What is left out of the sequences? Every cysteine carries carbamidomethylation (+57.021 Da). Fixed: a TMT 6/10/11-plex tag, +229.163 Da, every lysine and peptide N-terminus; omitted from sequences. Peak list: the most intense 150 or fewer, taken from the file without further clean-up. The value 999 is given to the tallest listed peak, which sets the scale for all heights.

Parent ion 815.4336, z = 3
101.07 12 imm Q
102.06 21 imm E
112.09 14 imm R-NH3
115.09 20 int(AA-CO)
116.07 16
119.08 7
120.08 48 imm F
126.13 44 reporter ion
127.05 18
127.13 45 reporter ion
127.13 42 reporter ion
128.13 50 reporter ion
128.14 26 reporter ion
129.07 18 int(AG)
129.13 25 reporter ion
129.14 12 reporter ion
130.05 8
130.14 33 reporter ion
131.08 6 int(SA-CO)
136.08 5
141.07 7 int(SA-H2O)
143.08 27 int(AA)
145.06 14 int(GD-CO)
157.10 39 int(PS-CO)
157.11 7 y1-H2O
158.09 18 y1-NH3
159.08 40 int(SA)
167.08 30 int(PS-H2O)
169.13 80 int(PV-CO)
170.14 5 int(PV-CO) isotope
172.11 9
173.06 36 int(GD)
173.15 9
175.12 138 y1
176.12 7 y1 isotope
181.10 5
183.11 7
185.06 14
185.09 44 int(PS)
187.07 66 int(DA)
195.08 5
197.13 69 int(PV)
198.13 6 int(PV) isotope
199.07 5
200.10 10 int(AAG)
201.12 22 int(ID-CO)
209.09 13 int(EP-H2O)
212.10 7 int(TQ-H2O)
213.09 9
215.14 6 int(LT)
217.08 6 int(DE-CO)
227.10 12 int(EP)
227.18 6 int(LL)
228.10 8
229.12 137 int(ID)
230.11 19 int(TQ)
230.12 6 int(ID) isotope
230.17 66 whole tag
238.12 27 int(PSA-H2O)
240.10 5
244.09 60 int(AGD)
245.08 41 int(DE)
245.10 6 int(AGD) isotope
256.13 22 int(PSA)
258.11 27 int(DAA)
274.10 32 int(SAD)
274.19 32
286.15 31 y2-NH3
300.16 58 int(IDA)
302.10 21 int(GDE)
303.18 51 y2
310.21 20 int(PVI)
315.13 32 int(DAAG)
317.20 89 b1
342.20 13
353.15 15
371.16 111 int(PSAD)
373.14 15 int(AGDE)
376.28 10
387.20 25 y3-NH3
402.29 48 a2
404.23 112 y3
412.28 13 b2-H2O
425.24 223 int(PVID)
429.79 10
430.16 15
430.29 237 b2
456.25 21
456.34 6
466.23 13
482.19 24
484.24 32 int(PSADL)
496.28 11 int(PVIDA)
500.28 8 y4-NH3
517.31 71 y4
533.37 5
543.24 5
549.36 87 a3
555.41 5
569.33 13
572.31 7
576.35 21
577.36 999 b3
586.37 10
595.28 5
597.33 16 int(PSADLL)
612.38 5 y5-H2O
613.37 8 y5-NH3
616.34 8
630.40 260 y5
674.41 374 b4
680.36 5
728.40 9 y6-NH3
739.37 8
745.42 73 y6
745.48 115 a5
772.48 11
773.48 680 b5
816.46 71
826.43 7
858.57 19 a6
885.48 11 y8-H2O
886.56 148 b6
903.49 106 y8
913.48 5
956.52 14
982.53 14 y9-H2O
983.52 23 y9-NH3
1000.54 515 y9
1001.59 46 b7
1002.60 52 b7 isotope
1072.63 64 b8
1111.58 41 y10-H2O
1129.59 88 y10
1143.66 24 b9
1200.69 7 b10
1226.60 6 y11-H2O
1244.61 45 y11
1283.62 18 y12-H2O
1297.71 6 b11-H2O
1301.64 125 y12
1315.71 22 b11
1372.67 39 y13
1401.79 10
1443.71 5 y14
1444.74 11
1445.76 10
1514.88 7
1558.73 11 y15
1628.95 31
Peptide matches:
- SLFPVIDAAGDEPSADLLTQR 60%
- SIFPVIDAAGDEPSADLLTQR 40%
I/L variants: identical fragment masses.
Precursor neutral mass: 2443.279 Da

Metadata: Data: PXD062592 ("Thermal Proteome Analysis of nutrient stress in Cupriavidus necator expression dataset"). Taxon: Cupriavidus necator H16. Sample conditions: strain: H16; material: cells. The proteins underwent trypsin digestion. The spectra were recorded on Q Exactive. Note that fragments of known charge are reported as if singly charged.